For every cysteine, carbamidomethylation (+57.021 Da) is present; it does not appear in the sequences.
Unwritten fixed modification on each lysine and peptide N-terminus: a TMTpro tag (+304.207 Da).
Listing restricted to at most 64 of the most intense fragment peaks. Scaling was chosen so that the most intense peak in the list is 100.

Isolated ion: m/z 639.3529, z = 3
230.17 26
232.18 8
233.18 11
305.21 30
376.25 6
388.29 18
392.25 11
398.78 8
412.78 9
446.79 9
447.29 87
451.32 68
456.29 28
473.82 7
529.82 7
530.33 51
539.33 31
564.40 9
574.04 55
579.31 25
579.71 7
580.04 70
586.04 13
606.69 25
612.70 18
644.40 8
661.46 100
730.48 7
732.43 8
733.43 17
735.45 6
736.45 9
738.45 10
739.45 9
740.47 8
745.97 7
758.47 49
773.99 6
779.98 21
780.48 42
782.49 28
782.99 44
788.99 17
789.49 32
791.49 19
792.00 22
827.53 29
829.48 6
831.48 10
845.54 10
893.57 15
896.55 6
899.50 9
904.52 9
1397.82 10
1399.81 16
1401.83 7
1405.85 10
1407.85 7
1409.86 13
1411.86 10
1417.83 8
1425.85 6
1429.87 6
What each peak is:
m/z 451.32: y1 +K
m/z 564.40: y2 +L
m/z 661.46: y3 +P
m/z 392.25: b1 +S
m/z 412.78: b2++ +K
m/z 730.48: y4-H3PO4
m/z 827.53: y5-H3PO4
m/z 893.57: b3-H3PO4
m/z 447.29: b3-H3PO4++
m/z 579.31: b5-H3PO4++
m/z 606.69: precursor-H3PO4+++
m/z 305.21: intact tag
Peptide: SKS[Phospho]PS[Phospho]PLK (confidence 0.99)
Theoretical neutral mass: 1915.0403 Da
Mass error: -1.8 ppm
Share of listed intensity explained: 32%
Backbone bonds with an ion: 5 of 7
Protein match: Pre-mRNA cleavage complex 2 protein Pcf11 (PCF11, O94913)
Location: 368-375
Neutral mass: 1915.037 Da

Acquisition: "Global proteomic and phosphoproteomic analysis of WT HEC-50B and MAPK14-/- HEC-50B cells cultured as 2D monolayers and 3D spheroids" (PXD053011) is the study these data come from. Sample source (organism): Homo sapiens. The study asks how 3D spheroid culture, which mimics malignant peritoneal effusion, changes the proteome and phosphoproteome of high grade endometrial carcinoma cells, and whether the kinase MAPK14 (p38a) is needed for these changes. Wild type and MAPK14 knockout HEC-50B cells were grown as 2D monolayers or 3D spheroids for 12 days in biological triplicate, then TMTpro 16plex labelled and pooled. These runs are the phosphopeptide-enriched fractions of the pooled plex. The sample: strain: HEC-50B; material: cells; time: 12 days culture; extract: phosphopeptides (Fe-NTA enrichment); mixed conditions: wild type and MAPK14 knockout, 2D monolayer and 3D spheroid; fraction: 1. Proteolytic enzyme: trypsin. MS2 spectra: HCD, acquired on Orbitrap Exploris 480.